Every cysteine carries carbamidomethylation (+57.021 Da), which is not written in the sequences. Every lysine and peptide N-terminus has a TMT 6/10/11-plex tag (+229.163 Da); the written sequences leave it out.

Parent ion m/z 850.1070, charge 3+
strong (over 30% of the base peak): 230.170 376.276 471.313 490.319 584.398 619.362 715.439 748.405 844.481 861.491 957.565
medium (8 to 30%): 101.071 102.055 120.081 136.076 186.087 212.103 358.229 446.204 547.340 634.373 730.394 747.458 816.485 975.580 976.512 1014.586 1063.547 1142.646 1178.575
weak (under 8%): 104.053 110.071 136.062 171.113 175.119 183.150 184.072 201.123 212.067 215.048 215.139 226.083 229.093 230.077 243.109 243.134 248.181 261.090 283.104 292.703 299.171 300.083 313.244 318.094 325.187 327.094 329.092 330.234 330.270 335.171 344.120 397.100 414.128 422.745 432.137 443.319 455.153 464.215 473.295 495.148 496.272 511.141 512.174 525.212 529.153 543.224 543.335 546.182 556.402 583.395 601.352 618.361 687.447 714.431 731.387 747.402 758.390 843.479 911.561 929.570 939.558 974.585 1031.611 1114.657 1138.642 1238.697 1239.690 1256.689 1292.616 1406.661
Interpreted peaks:
| m/z | ion |
|---|---|
| 376.276 | y1 |
| 490.319 | y2 |
| 619.362 | y3 |
| 748.405 | y4 |
| 861.491 | y5 |
| 976.512 | y6 |
| 1063.547 | y7 |
| 1178.575 | y8 |
| 1292.616 | y9 |
| 1406.661 | y10 |
| 358.229 | b1 |
| 471.313 | b2 |
| 584.398 | b3 |
| 715.439 | b4 |
| 844.481 | b5 |
| 957.565 | b6 |
| 1014.586 | b7 |
| 1142.646 | b8 |
| 1256.689 | b9 |
| 473.295 | y2-NH3 |
| 601.352 | y3-H2O |
| 730.394 | y4-H2O |
| 843.479 | y5-H2O |
| 939.558 | b6-H2O |
| 330.234 | a1 |
| 443.319 | a2 |
| 556.402 | a3 |
| 687.447 | a4 |
| 816.485 | a5 |
| 929.570 | a6 |
| 1114.657 | a8 |
| 171.113 | int(LG) |
| 186.087 | int(GQ) |
| 215.139 | int(EL-CO) |
| 229.093 | int(NN) |
| 230.077 | int(ND) |
| 243.109 | int(QN) |
| 243.134 | int(EL) |
| 261.090 | int(ME) |
| 299.171 | int(LGQ) |
| 300.083 | int(DSD-H2O) |
| 318.094 | int(DSD) |
| 344.120 | int(NND) |
| 432.137 | int(NDSD) |
| 101.071 | Q immonium |
| 102.055 | E immonium |
| 104.053 | M immonium |
| 230.170 | cleaved tag |
Hits: {"QLLMELGQNNDSDIEENK": "99%"}
Mods: only the fixed ones
Chemical formula: C101[13C]8H180N26[15N]2O39S
Share of listed intensity explained: 75%
Cleavages seen: 17 of 17
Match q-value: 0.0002

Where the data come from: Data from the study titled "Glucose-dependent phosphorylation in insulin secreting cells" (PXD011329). Sample source (organism): Rattus norvegicus. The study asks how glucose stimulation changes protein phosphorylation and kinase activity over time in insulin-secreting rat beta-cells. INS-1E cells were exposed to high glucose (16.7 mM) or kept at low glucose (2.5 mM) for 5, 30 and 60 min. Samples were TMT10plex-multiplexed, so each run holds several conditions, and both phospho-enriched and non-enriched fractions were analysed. Conditions of this sample: strain: INS-1E; material: cell lysate; medium: Krebs-Ringer bicarbonate HEPES buffer; extract: TiO2 phosphopeptide-enriched; multiplexed conditions: high glucose 16.7 mM and low glucose 2.5 mM at 5, 30 and 60 min. Digested with trypsin. Acquisition instrument: LTQ Orbitrap Elite.